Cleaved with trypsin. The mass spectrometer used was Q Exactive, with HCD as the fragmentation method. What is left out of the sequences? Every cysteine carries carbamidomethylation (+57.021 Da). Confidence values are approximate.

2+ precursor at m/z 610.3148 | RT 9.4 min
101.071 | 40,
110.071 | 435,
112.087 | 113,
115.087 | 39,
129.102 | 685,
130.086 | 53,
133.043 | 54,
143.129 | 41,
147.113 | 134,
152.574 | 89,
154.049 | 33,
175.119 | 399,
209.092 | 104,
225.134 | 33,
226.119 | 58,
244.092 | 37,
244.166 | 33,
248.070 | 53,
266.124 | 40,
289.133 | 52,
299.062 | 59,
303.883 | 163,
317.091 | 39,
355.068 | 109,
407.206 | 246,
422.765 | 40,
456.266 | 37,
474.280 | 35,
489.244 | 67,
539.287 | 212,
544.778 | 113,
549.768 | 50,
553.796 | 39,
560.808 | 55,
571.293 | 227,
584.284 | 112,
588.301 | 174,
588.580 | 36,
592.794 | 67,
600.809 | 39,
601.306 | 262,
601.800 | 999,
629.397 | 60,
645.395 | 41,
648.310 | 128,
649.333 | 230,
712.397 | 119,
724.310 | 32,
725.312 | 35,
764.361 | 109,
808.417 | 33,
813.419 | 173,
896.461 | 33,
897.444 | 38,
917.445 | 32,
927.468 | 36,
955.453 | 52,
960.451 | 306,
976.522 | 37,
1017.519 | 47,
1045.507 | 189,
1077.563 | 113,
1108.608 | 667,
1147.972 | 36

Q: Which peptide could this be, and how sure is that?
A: NKGRDLETMR
Assignment confidence: secure, 98%

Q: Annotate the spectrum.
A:
m/z 112.087: Imm-R-NH3
m/z 175.119: y1
m/z 225.134: b2-H2O
m/z 226.119: b2-NH3
m/z 289.133: y2-NH3
m/z 407.206: y3
m/z 456.266: b4
m/z 489.244: y8++
m/z 544.778: y9-NH3++
m/z 571.293: b5
m/z 601.306: prec-H2O++
m/z 601.800: prec-NH3++
m/z 649.333: y5
m/z 764.361: y6
m/z 813.419: b7
m/z 896.461: b8-H2O
m/z 897.444: b8-NH3
m/z 960.451: y8-NH3
m/z 1017.519: a9
m/z 1045.507: b9

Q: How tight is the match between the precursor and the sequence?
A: Error in ppm: +0.9 (calculated m/z 610.3142).

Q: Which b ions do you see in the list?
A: b4, b5, b7 and b9.

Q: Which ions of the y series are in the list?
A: y1, y3, y5, y6 and y8.